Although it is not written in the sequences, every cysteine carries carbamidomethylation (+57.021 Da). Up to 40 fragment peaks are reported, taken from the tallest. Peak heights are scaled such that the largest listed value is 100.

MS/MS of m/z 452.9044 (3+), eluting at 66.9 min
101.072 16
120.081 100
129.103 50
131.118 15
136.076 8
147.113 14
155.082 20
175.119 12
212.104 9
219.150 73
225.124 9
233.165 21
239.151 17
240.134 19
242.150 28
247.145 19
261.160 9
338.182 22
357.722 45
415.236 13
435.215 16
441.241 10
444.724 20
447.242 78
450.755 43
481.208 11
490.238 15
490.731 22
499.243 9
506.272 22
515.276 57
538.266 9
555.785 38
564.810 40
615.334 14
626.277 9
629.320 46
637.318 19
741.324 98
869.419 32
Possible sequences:
  VFLQKPYNM[+31.9898]GK (90%)
Formula: C62H97N15O17S
Monoisotopic mass: 1355.6908 Da
Explained intensity: 54%
Cleavages seen: 7 of 10
Order not fixed by the main ion series: P6-Y7, N8-G10
Identified fragments: 101.07 (Q immonium), 120.08 (F immonium), 129.10 (y1-H2O), 136.08 (Y immonium), 147.11 (y1), 219.15 (a2), 233.17 (internal-FL-CO), 242.15 (internal-LQ), 247.15 (b2), 261.16 (internal-FL), 435.22 (y7^2+), 481.21 (y4), 490.73 (y8-NH3^2+), 499.24 (y8^2+), 555.79 (y9^2+), 629.32 (y10^2+), 741.32 (y6), 869.42 (y7)

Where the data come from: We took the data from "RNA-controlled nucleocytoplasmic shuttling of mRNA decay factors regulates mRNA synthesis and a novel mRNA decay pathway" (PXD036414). Sample: Saccharomyces cerevisiae. Experimental condition: treatment: anti-FLAG pull-down (bait Xrn1-FLAG); extract: SDS-PAGE in-gel tryptic digest. Proteolysis: trypsin. Fragment spectra were generated by HCD and measured on Q Exactive.